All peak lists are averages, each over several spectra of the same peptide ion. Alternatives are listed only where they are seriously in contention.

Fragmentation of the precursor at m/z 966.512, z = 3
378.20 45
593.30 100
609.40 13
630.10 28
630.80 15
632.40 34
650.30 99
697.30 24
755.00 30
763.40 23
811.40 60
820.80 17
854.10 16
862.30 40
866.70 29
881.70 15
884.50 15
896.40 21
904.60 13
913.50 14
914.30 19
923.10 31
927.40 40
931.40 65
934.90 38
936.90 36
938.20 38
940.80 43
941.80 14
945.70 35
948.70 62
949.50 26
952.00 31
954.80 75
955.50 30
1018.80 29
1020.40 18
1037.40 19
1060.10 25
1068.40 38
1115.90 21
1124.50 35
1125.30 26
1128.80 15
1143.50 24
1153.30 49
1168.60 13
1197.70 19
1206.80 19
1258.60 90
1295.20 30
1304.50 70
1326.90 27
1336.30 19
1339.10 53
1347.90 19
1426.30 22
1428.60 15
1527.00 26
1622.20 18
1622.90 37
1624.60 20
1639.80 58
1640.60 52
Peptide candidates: {"NILQDIQDNNSAVTLPSIVVIGSQSSGK": "strong"}
Elemental formula: C123H209N35O45
Calculated mass: 2896.5142 Da
Share of listed intensity explained: 45%
Bonds covered: 10 of 27
Stretches of unproven order: N1-I6, Q7-N10, S11-L15, P16-V19, S23-Q24, G27-K28
Interpreted peaks:
ion	m/z
y4	378.20
y6	593.30
y13++	630.10
y7	650.30
b6	697.30
b14-H2O++	755.00
y8	763.40
b15-H2O++	811.40
b15++	820.80
y9	862.30
y19-H2O++	913.50
b19++	1018.80
y21++ or b9-NH3	1037.40
b20++	1068.40
b21++	1124.50
b22++	1153.30
b10	1168.60
y13	1258.60
b25-H2O++	1295.20
b25++	1304.50
y26-H2O++	1326.90
b26++	1347.90
b15	1639.80

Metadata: The sample derives from Schizosaccharomyces pombe. The peptide ions were fragmented by CID. Fragment m/z values are accurate only to about 0.5.